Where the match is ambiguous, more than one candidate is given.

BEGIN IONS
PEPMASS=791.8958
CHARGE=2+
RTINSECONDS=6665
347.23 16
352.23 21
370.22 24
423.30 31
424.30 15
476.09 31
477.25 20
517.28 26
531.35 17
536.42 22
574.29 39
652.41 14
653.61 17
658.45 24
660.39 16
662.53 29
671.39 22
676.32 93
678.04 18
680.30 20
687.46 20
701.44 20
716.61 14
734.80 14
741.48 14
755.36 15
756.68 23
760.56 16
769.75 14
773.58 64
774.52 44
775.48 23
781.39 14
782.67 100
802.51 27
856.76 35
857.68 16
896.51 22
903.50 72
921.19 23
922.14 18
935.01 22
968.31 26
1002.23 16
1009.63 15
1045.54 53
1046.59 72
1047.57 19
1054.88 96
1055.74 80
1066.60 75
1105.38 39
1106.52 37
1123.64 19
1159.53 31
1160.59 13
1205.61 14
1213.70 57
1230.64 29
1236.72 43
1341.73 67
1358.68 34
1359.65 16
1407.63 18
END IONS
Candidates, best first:
* (cam)-IAQFYTDLNIDGR (confidence 0.70)
Precursor neutral mass: 1581.777 Da
Ion assignments: y3 +DGR at 347.23; y5 +NI at 574.29; y6 +L at 687.46; y7 +D at 802.51; y8 +T at 903.50; y9 +Y at 1066.60; y10 +F at 1213.70; y11 +Q at 1341.73; y11 2+ at 671.39; b3 +(cam)-IAQ at 370.22; b4 +F at 517.28; b5 +Y at 680.30; b6 +T at 781.39; b7 +D at 896.51; b8 +L at 1009.63; b9 +N at 1123.64; b10 +I at 1236.72; b3-H2O at 352.23; a5 at 652.41; y11-H2O 2+ or b5-H2O at 662.53; prec-H2O 2+ at 782.67

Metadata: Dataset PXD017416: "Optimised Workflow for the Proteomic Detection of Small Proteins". Derived from Bacillus subtilis subsp. subtilis str. 168. The proteins were cleaved with trypsin. How were the ions fragmented? By CID. MS2 resolution: low (0.5 m/z tolerance).